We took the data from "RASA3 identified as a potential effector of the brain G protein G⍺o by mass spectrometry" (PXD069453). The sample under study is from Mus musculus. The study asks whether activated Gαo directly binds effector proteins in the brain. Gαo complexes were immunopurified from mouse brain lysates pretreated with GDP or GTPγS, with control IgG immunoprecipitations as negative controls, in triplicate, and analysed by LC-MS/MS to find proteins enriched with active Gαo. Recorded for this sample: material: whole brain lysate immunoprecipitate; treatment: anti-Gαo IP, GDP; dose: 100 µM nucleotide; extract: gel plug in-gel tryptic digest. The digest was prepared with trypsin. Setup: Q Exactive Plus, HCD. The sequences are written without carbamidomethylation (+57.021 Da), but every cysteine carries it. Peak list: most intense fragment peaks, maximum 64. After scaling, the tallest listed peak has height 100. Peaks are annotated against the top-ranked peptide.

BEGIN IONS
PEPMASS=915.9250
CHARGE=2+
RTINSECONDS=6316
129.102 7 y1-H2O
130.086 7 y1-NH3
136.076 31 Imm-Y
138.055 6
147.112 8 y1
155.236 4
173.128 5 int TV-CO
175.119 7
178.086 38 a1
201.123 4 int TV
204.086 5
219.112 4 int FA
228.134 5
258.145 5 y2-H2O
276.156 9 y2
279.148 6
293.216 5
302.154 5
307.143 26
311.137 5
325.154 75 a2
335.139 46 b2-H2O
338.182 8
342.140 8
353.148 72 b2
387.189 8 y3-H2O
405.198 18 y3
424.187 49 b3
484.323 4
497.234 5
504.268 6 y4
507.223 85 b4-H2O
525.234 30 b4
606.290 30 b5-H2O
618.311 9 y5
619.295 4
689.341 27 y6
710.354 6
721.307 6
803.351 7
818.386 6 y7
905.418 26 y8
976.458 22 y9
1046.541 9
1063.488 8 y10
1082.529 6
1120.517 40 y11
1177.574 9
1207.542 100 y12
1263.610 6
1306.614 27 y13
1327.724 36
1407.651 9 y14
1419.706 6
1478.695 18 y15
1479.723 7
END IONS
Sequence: [Acetyl]-YFATVSGSASEANVEEK
Posterior probability: 85%
Competing matches: anything else, probability 15%
Formula: C79H119N19O31 | Theoretical neutral mass: 1829.8319 Da | Precursor error: +1.9 ppm | Matched intensity: 81% | Cleavages seen: 15 of 16 | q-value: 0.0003 | Protein match: Unconventional myosin-Va (Myo5a, Q99104) | Protein positions: 179-195 | Organism: Mus musculus